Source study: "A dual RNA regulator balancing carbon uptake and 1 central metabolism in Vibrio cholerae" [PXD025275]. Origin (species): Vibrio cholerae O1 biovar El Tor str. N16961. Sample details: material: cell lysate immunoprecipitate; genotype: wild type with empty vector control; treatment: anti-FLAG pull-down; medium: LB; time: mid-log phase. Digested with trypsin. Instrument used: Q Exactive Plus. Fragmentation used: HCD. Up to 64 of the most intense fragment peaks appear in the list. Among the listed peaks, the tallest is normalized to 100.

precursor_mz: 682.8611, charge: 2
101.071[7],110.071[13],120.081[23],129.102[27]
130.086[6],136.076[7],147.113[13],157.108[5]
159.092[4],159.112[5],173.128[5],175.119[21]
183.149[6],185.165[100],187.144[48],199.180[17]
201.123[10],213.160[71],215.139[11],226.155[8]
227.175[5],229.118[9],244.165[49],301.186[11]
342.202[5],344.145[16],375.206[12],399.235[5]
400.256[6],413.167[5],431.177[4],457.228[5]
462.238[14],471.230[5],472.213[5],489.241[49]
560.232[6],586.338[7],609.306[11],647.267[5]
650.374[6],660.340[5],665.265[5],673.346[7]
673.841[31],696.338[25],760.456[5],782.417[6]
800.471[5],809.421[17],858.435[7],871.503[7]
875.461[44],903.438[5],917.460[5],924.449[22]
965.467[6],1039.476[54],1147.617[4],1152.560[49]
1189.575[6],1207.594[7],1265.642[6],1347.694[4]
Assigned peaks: 147.113 y1, 244.165 y2, 375.206 y3, 462.238 y4, 609.306 y5, 696.338 y6, 809.421 y7, 924.449 y8, 1039.476 y9, 1152.560 y10, 1265.642 y11, 213.160 b2, 129.102 y1-H2O, 130.086 y1-NH3, 226.155 y2-H2O, 185.165 a2, 173.128 int LS-CO, 199.180 int LI-CO, 201.123 int LS, 227.175 int LI, 229.118 int ID, 342.202 int LID, 344.145 int IDD, 431.177 int DDLS, 457.228 int LIDD, 120.081 imm. F
Proposed sequence: VLIDDLSFSMPK (firm)
PTMs: none
Molecular formula: C62H101N13O19S
Error: +1.4 ppm
Intensity explained: 60%
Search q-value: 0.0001
Protein match: Energy-dependent translational throttle protein EttA (ettA, Q9KU31)
Species: Vibrio cholerae
Neutral mass: 1363.708 Da
Order not fixed by the main ion series: none